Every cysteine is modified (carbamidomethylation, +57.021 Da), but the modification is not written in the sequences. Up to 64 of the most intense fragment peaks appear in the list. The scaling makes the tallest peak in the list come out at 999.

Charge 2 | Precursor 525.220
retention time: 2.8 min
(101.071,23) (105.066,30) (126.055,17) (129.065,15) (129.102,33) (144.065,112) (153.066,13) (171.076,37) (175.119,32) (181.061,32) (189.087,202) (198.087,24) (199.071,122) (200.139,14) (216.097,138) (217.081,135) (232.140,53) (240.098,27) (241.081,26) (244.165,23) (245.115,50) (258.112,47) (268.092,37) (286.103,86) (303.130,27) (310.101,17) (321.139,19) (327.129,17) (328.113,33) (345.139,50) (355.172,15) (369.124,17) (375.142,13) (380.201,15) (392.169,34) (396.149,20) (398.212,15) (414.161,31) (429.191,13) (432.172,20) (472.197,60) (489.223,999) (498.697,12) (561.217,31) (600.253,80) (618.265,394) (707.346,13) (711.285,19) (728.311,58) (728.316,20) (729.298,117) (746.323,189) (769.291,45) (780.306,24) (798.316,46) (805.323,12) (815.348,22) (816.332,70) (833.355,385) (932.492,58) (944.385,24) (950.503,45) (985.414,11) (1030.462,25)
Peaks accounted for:
ion	m/z
Q immonium	101.071
y(1)	175.119
a(2)	189.087
internal-SQ-H2O	198.087
b(2)-H2O	199.071
internal-SQ	216.097
b(2)	217.081
y(2)	232.140
y(4)^2	245.115
b(3)-H2O	286.103
internal-SQE-H2O	327.129
internal-SQE	345.139
y(3)-NH3	375.142
y(3)	392.169
b(4)-H2O	414.161
b(4)	432.172
y(4)-NH3	472.197
y(4)	489.223
b(5)	561.217
y(5)-H2O	600.253
y(5)	618.265
y(6)-H2O	728.316
y(6)-NH3	729.298
y(6)	746.323
y(7)-H2O	815.348
y(7)-NH3	816.332
y(7)	833.355
Best candidate: DTSQEPCGR
Confidence in the match: secure
PTMs: only the fixed ones; Intensity explained: 76%; Backbone bonds with an ion: 7 of 8; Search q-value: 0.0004

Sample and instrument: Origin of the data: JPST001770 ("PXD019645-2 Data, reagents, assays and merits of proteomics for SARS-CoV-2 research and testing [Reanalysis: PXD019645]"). Protease used: trypsin. The data come from Orbitrap Fusion Lumos.